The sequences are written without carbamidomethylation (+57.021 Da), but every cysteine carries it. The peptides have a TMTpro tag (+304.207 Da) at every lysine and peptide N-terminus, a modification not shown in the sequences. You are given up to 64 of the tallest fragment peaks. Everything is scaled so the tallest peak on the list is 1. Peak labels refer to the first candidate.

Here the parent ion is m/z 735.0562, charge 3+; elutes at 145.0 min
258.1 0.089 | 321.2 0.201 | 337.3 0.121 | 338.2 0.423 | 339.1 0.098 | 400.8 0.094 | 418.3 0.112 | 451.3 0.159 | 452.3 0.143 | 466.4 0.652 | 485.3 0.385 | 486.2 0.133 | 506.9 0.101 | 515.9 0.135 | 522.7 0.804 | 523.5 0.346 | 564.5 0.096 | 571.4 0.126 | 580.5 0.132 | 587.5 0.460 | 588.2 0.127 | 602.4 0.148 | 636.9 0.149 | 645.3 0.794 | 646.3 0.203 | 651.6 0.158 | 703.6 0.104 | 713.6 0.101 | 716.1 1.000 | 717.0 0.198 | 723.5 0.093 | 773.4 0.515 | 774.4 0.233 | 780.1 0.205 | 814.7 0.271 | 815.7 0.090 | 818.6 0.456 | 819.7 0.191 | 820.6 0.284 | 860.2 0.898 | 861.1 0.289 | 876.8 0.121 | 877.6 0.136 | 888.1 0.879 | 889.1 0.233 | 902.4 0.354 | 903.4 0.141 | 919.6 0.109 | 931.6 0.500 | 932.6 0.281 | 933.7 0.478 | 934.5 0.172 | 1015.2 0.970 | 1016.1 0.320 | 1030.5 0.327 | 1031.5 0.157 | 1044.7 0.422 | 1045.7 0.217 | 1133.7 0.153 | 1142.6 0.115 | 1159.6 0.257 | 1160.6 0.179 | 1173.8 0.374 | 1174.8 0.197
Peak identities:
m/z 716.1: b10++
m/z 1015.2: b14++
m/z 860.2: b12++
m/z 522.7: b7++
m/z 645.3: y4
m/z 773.4: y5
m/z 931.6: b6
m/z 933.7: b13++
m/z 587.5: b8++
m/z 818.6: b5
m/z 338.2: y2
m/z 1044.7: b7
m/z 485.3: y3
m/z 1173.8: b8
m/z 902.4: y6
m/z 1030.5: y7
m/z 932.6: b6 13C
m/z 1159.6: y8
m/z 774.4: y5 13C
m/z 1045.7: b7 13C
m/z 780.1: b11++
m/z 646.3: y4 13C
m/z 321.2: y2-NH3
m/z 1174.8: b8 13C
m/z 819.7: b5 13C
m/z 1160.6: y8 13C
m/z 651.6: b9++
m/z 1031.5: y7 13C
m/z 636.9: y9++
m/z 602.4: b3
m/z 903.4: y6 13C
m/z 515.9: y7++
m/z 486.2: y3 13C
m/z 580.5: y8++
m/z 571.4: y8-H2O++
m/z 1142.6: y8-NH3
m/z 418.3: b1
m/z 703.6: b4
Best match: LALTDILEQEQCFYR, 0.99
PTMs: only the fixed ones | Share of listed intensity explained: 70% | Backbone bonds with an ion: 13 of 14 | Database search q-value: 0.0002 | Source protein: Transcription initiation factor TFIID subunit 2 (TAF2, Q6P1X5) | Taxon: Homo sapiens | Precursor neutral mass: 2202.147 Da | Order not shown by the fragments: A2-L3

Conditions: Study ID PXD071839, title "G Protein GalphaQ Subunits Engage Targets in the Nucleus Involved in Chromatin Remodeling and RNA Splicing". Material from Homo sapiens was analysed. Sample conditions: strain: HEK293A; material: cells; extract: streptavidin pulldown of biotinylated proteins; multiplexed conditions: Galphaq(Q209L)-TurboID, Galphaq(wild type)-TurboID, TurboID-CaaX control. Proteins were subjected to digestion with trypsin. Instrument = Orbitrap Fusion; fragmentation = CID. The fragment scans are low resolution (about ±0.5 m/z).